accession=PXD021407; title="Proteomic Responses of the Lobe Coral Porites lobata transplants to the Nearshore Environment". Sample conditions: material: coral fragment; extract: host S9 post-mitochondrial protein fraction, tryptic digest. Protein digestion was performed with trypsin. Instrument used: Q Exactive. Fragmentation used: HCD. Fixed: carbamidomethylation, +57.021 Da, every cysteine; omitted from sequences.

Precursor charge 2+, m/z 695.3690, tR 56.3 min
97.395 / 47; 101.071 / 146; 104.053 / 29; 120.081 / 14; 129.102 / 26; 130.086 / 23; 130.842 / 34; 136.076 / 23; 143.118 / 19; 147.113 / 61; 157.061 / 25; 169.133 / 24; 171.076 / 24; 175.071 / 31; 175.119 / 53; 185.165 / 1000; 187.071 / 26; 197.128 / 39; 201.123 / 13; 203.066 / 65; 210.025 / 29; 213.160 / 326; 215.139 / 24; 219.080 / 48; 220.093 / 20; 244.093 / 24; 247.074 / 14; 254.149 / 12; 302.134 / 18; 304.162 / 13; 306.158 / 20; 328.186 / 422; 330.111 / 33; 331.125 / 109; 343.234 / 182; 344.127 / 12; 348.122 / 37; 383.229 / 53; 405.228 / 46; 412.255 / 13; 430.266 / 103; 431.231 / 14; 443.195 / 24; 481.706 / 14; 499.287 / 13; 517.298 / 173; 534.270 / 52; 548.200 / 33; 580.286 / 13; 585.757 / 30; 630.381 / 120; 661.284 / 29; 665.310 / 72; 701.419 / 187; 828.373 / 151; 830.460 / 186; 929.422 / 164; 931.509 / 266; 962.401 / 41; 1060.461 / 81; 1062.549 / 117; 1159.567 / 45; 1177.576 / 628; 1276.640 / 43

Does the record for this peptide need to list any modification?
No modifications to list.

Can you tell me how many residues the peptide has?
Length: 13 residues.

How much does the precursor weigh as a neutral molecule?
M = (m/z − 1.00728) × 2 = 1388.723 Da.

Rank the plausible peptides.
LVDMTEAISSPVK (99%)

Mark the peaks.
immonium M: 104.05
y1-H2O: 129.10
y1-NH3: 130.09
y1: 147.11
int. SS-H2O: 157.06
int. PV-CO: 169.13
int. SS: 175.07
a2: 185.17
int. PV: 197.13
int. IS: 201.12
b2: 213.16
int. DM-CO: 219.08
int. DM: 247.07
int. TEA: 302.13
b3: 328.19
int. DMT-H2O: 330.11
y3: 343.23
int. DMT: 348.12
y4-H2O: 412.26
y4: 430.27
y5-H2O: 499.29
y5: 517.30
y11-H2O 2+: 580.29
y6: 630.38
y7: 701.42
y8: 830.46
y9: 931.51
y10: 1062.55
y11-H2O: 1159.57
y11: 1177.58
y12: 1276.64

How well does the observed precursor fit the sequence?
Computed m/z 695.3683, giving +1.0 ppm error.

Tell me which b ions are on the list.
b2 and b3.